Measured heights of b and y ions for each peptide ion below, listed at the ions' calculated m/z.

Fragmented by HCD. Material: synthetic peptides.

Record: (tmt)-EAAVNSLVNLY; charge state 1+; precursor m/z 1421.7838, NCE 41
359.213 509 b1
430.250 749 b2
501.287 999 b3
600.355 440 b4
714.398 539 b5
801.430 340 b6
914.514 60 b7
1013.583 20 b8

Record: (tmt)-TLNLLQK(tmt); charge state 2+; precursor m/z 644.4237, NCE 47
331.218 989 b1
376.276 569 y1
444.302 400 b2
504.334 330 y2
558.345 999 b3
617.418 190 y3
671.429 340 b4
730.502 60 y4
784.513 110 b5
844.545 50 y5
912.572 40 b6
957.629 30 y6

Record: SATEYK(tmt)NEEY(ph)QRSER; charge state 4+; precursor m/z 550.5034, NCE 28
159.076 160 b2
175.119 50 y1
260.124 60 b3
389.167 40 b4
455.248 40 b6^2
459.695 40 y6^2
524.216 200 y7^2
549.928 450 y10^3
588.738 90 y8^2
604.282 649 y11^3
645.759 350 y9^2
647.296 300 y12^3
675.632 40 b14^3
680.979 999 y13^3
704.658 40 y14^3